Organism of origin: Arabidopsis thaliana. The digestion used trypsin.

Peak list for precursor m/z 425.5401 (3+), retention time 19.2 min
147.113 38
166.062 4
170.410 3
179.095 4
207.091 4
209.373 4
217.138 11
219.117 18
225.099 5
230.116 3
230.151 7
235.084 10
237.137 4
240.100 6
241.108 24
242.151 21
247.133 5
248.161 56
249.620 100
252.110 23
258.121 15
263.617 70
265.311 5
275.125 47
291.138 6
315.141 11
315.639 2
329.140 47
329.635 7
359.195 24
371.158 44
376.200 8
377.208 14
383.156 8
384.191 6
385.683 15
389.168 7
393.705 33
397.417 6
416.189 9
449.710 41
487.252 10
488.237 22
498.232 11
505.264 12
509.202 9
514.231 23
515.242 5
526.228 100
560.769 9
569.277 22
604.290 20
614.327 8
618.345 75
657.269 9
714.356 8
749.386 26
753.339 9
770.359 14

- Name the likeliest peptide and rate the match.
  1) HHNHMIQETK [0.99]

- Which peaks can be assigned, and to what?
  {"y1": 147.113, "y2-H2O": 230.151, "IQ internal": 242.151, "a2": 247.133, "y2": 248.161, "HN internal": 252.110, "b4(2+)": 263.617, "b2": 275.125, "b5(2+)": 329.140, "y3-H2O": 359.195, "b3-H2O": 371.158, "y3": 377.208, "b6(2+)": 385.683, "b3": 389.168, "b7(2+)": 449.710, "y4-H2O": 487.252, "y4-NH3": 488.237, "a4": 498.232, "y4": 505.264, "b4-NH3": 509.202, "b8(2+)": 514.231, "b4": 526.228, "y9-NH3(2+)": 560.769, "y9(2+)": 569.277, "y5": 618.345, "b5": 657.269, "y6": 749.386, "b6": 770.359}